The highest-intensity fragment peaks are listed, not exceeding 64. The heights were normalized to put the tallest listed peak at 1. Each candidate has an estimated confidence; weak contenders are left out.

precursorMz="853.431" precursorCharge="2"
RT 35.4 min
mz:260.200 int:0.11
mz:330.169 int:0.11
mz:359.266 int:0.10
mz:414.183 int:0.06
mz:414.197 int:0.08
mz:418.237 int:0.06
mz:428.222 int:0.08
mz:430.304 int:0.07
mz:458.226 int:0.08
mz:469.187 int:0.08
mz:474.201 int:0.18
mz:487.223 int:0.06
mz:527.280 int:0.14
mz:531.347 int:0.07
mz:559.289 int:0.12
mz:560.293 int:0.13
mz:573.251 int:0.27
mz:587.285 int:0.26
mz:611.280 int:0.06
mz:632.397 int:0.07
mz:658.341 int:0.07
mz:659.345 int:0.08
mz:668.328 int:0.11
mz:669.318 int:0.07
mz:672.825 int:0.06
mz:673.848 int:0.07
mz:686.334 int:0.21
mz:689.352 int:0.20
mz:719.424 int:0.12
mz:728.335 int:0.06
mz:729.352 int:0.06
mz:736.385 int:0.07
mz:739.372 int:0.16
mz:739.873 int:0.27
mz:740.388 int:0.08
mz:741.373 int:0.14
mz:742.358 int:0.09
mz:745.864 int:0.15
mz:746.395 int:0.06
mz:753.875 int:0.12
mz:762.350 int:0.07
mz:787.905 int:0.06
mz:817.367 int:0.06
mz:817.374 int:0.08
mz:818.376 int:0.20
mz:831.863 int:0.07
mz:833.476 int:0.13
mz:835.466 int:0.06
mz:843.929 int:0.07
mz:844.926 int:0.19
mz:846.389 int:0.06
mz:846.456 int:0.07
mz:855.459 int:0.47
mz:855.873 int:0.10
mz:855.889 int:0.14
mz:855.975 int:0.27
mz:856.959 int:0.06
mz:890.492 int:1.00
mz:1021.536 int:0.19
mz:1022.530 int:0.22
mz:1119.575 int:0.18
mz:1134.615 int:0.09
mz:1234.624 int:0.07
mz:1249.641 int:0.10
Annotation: y3 418.237 | b4 474.201 | a5 559.289 | y10²⁺ 560.293 | b5 587.285 | y12²⁺ 673.848 | y13²⁺ 739.372 | y13²⁺ 13C 739.873 | precursor-NH3²⁺ 844.926 | y9 1022.530 | y10 1119.575
Candidates:
1) DLMNIPEGATFVDRK	0.90
PTMs: none
Molecular formula: C74H120N20O24S
Bond coverage: 6 of 14
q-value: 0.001
Stretches of unproven order: D1-L2, E7-V12, D13-K15
Further peaks fit a co-eluting peptide: SLEQDLMGNSTTAVIK (2+, m/z 853.93): y3 359.266 | y4 430.304 | b4 458.226 | y5 531.347 | b5 573.251 | y6 632.397 | b6 686.334 | y7 719.424 | b7 817.374 | y8 833.476 | y9 890.492 | y10 1021.536 | y11 1134.615 | y12 1249.641

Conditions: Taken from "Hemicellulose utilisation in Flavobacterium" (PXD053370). The origin of the sample is Flavobacterium sp. F52. Sample details: strain: DSM2064 (UW101); material: whole cells; medium: minimal A medium with xyloglucan. enzyme=trypsin. Run on Orbitrap Fusion.